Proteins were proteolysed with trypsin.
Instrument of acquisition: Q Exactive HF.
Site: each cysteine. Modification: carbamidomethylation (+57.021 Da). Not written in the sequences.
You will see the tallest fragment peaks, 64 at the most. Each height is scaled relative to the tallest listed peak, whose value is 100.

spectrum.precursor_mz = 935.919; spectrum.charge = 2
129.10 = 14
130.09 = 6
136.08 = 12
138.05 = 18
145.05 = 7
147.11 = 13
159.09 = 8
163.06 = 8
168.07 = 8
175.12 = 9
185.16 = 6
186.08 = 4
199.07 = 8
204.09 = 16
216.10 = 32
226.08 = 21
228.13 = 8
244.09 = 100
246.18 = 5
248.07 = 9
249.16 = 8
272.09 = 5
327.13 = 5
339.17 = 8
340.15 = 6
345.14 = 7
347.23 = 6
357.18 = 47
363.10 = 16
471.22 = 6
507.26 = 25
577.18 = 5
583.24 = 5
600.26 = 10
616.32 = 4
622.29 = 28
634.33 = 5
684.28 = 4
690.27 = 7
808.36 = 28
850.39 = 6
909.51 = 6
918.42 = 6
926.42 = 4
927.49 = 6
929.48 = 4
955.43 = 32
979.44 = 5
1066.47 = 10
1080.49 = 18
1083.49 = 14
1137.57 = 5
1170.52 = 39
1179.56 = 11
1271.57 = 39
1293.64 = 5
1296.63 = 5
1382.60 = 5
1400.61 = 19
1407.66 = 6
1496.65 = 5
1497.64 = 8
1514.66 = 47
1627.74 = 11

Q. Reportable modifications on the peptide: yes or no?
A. No modification to report.

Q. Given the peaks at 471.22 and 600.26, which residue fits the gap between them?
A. A gap of 129.04 fits glutamate (E), residue mass 129.04.

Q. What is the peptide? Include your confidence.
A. NEINETSQFWDCTVK, probability 0.99

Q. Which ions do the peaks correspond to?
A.
m/z 147.11: y1+
m/z 246.18: y2+
m/z 347.23: y3+
m/z 507.26: y4+
m/z 622.29: y5+
m/z 808.36: y6+
m/z 955.43: y7+
m/z 1083.49: y8+
m/z 1170.52: y9+
m/z 1271.57: y10+
m/z 1400.61: y11+
m/z 1514.66: y12+
m/z 1627.74: y13+
m/z 244.09: b2+
m/z 357.18: b3+
m/z 471.22: b4+
m/z 600.26: b5+
m/z 129.10: y1-H2O+
m/z 130.09: y1-NH3+
m/z 1066.47: y8-NH3+
m/z 1382.60: y11-H2O+
m/z 1496.65: y12-H2O+
m/z 1497.64: y12-NH3+
m/z 226.08: b2-H2O+
m/z 339.17: b3-H2O+
m/z 340.15: b3-NH3+
m/z 583.24: b5-NH3+
m/z 684.28: b6-NH3+
m/z 216.10: a2+
m/z 228.13: internal IN
m/z 327.13: internal NET-H2O
m/z 345.14: internal NET
m/z 159.09: immonium W
Probably mixed in: SCDVDLVTETDQMVEK, 2+, precursor 934.91. Ions: b2+ 248.07, b3+ 363.10, y5+ 634.33, b6+ 690.27, y8+ 979.44, y9+ 1080.49, y10+ 1179.56, y12+ 1407.66